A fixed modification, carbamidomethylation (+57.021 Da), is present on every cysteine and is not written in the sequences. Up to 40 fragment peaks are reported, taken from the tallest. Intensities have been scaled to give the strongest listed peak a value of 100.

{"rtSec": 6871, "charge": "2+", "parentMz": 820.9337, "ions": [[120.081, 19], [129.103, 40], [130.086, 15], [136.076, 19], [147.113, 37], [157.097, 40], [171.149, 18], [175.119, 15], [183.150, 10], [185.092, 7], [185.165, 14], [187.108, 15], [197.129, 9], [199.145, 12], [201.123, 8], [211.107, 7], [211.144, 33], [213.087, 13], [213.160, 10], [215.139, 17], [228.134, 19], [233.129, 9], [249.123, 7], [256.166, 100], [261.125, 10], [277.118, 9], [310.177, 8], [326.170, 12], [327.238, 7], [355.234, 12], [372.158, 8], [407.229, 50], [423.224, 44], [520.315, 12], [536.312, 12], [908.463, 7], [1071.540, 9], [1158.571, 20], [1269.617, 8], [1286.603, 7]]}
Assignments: y1 = 147.113, y2 = 310.177, y3 = 423.224, y4 = 536.312, y9 = 1071.540, y10 = 1158.571, b2 = 157.097, b3 = 256.166, b4 = 355.234, y1-17 = 130.086, a2 = 129.103, a4 = 327.238, VV-28 internal = 171.149, VL-28 internal = 185.165, VV internal = 199.145, VL internal = 213.160, VQ internal = 228.134, P(+15.99)Y-28 internal = 249.123, P(+15.99)Y internal = 277.118, Y immonium = 136.076
Peptide call: GVVVQSYSADVLP(+15.99)YK
Match probability: 65%
Also possible: anything else [35%]
Observed mass: 1639.853 Da

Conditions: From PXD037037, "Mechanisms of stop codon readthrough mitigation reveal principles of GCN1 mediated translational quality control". Organisms in this study: Caenorhabditis elegans and Homo sapiens. Protein digestion was performed with trypsin. Instrument = Q Exactive HF; fragmentation = HCD.